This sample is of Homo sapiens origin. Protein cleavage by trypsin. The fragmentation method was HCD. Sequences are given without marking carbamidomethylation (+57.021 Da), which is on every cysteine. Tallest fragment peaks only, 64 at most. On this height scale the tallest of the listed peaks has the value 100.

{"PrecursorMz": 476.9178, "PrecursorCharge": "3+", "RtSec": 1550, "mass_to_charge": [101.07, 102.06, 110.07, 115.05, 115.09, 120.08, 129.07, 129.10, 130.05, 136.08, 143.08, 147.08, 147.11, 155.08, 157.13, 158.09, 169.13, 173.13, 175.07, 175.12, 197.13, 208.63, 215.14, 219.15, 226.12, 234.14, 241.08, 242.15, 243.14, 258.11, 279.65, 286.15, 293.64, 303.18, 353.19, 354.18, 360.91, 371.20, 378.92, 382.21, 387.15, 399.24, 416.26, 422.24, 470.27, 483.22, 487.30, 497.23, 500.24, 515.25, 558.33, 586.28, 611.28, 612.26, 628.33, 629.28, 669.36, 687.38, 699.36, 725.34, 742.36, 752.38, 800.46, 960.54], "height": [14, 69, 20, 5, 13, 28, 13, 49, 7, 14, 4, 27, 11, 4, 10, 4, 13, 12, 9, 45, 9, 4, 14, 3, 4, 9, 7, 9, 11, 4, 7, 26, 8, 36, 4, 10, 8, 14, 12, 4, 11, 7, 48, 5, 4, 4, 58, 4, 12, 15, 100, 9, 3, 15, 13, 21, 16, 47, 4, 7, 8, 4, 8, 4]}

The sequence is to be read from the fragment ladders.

The precursor m/z of 476.9178 at charge 3+ translates to a neutral mass of 1427.732 Da.

From a start of water plus a proton (19.018), the y ions read from the C-terminal end:
y1 175.12: +156.10 = R
y2 303.18: +128.06 = Q
y3 416.26: +113.08 = L/I
y4 487.30: +71.04 = A
y5 558.33: +71.03 = A
y6 687.38: +129.05 = E
y7 800.46: +113.08 = L/I
Last y ion to whole peptide (MH+): 628.28 = an unassigned stretch

From the N-terminus, the b series, with one proton (1.007) as its origin:
b(n) 115.05: +114.04 = perhaps N, or G + G
b(n) 243.14: +128.09 = K
b(n) 371.20: +128.06 = Q
b(n) 500.24: +129.04 = E
b(n) 629.28: +129.04 = E
b(n) 742.36: +113.08 = L/I

That gives (114.04 Da)KQEELEAALQR; these steps do not settle the rest. I and L are not distinguished.

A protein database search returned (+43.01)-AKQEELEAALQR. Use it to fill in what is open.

114.04: (+43.01)-A, 114.043 by calculation
Its calculated mass is 1427.737 Da, and the precursor gives 1427.732.

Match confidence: high, 99%
Assigned peaks:
175.12  y1
303.18  y2
416.26  y3
208.63  y3(2+)
487.30  y4
558.33  y5
687.38  y6
800.46  y7
115.05  b1
243.14  b2
371.20  b3
500.24  b4
629.28  b5
742.36  b6
158.09  y1-NH3
286.15  y2-NH3
399.24  y3-NH3
470.27  y4-NH3
669.36  y6-H2O
226.12  b2-NH3
353.19  b3-H2O
354.18  b3-NH3
483.22  b4-NH3
611.28  b5-H2O
612.26  b5-NH3
725.34  b6-NH3
115.09  int. AA-CO
143.08  int. AA
242.15  int. LQ
258.11  int. QE
387.15  int. QEE
515.25  int. KQEE
101.07  imm Q
102.06  imm E